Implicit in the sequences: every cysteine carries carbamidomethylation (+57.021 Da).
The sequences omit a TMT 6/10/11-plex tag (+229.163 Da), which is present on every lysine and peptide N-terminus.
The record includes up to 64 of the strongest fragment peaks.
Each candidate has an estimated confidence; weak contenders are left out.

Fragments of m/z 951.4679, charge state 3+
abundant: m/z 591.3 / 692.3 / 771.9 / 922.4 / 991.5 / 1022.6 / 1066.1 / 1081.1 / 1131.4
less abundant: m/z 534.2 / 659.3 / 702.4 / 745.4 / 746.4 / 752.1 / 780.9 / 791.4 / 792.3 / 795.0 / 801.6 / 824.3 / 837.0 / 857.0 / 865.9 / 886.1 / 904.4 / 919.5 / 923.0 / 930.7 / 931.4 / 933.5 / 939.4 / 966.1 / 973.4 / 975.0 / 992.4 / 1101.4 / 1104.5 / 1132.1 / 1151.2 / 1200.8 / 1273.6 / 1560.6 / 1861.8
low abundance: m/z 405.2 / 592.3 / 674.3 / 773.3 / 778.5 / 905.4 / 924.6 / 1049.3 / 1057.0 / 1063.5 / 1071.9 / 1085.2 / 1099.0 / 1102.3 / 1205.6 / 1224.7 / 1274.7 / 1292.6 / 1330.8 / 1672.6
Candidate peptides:
#1 DNSISPESDVDTASTISLVTGETER - 99%
PTMs: only the fixed ones
Mass error: +1.6 ppm
Cleavages seen: 14 of 24
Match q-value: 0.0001
Observed mass: 2851.382 Da
Residues whose order the peaks leave open: D1-I4, P6-V10, D11-T12, T23-R25
Fragment ions: 405.2: y_3, 534.2: y_4, 591.3: y_5, 592.3: y_5 13C, 659.3: b_4, 674.3: y_6-H2O, 692.3: y_6, 745.4: b_12²⁺, 746.4: b_5, 771.9: b_13-H2O²⁺, 773.3: y_7-H2O, 780.9: b_13²⁺, 791.4: y_7, 792.3: y_7 13C, 824.3: b_14²⁺, 865.9: b_15-H2O²⁺, 904.4: y_8, 905.4: y_8 13C, 922.4: b_16-H2O²⁺, 931.4: b_16²⁺, 966.1: b_17-H2O²⁺, 973.4: y_9-H2O, 975.0: b_17²⁺, 991.5: y_9, 992.4: y_9 13C, 1022.6: b_18-H2O²⁺, 1081.1: b_19²⁺, 1104.5: y_10, 1131.4: b_20²⁺, 1151.2: b_21-H2O²⁺, 1205.6: y_11, 1224.7: b_22²⁺, 1273.6: b_10, 1274.7: b_10 13C, 1292.6: y_12, 1330.8: b_24-H2O²⁺, 1560.6: b_13, 1861.8: b_16

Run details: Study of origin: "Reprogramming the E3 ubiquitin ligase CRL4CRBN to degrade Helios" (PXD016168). Species of origin: Homo sapiens. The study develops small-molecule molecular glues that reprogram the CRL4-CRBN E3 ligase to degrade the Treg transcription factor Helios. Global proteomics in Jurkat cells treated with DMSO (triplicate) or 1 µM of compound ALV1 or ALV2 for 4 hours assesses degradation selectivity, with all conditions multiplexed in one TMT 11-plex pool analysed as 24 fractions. The sample: run type: fraction series; strain: Jurkat; material: cells; health: T-cell acute lymphoblastic leukemia cell line; time: 4 hours; tmt channels: vehicle (DMSO) x3, ALV1 1 µM, ALV2 1 µM; fraction: 6. The protease used was trypsin. The spectra come from Orbitrap Fusion Lumos, and fragmentation was by CID. Expect fragment mass errors of up to 0.5 m/z.